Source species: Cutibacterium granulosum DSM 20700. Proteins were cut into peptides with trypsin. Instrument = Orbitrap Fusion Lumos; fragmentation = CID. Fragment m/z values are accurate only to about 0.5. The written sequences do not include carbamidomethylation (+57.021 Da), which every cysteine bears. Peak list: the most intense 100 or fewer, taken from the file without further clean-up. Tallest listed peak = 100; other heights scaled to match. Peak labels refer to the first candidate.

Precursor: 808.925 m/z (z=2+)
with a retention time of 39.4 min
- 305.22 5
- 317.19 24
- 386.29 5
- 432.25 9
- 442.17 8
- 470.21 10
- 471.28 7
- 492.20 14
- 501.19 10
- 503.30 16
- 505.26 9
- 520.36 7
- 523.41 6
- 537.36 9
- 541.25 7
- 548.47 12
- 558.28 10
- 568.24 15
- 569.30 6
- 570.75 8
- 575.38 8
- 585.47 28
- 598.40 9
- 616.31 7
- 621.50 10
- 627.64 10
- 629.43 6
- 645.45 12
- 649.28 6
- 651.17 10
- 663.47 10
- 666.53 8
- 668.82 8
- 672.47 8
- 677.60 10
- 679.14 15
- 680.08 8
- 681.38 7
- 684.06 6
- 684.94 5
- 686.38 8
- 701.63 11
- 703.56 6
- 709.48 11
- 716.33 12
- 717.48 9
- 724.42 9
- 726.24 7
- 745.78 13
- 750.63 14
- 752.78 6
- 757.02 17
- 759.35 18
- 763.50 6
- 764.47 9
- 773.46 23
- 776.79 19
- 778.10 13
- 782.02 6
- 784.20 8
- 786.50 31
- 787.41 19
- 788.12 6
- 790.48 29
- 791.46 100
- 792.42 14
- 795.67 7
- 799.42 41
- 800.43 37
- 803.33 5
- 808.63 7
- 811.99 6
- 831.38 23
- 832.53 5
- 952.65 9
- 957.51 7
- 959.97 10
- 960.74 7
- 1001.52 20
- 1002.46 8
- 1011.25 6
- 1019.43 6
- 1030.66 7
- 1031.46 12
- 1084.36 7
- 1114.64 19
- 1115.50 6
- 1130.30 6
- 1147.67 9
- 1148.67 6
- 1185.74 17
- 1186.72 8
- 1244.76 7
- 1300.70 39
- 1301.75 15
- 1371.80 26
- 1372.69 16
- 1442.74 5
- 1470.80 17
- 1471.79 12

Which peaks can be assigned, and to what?
317.19 y3 | 432.25 y4 | 470.21 b4 | 503.30 y5 | 598.40 b5 | 616.31 y6 | 717.48 y7 | 786.50 b7 | 787.41 b7 13C | 831.38 y8 | 832.53 y8 13C | 1001.52 b9 | 1114.64 b10 | 1115.50 b10 13C | 1147.67 y11 | 1148.67 y11 13C | 1185.74 b11 | 1186.72 b11 13C | 1300.70 b12 | 1301.75 b12 13C | 1371.80 b13 or y13-H2O | 1442.74 y14-H2O | 1470.80 b14 | 1471.79 b14 13C

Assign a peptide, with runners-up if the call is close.
RALEQGMNTLADAVK, probability 99%

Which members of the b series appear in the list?
b4, b5, b7, b9, b10, b11, b12 and b14.

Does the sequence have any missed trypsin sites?
The count is 1, after R1.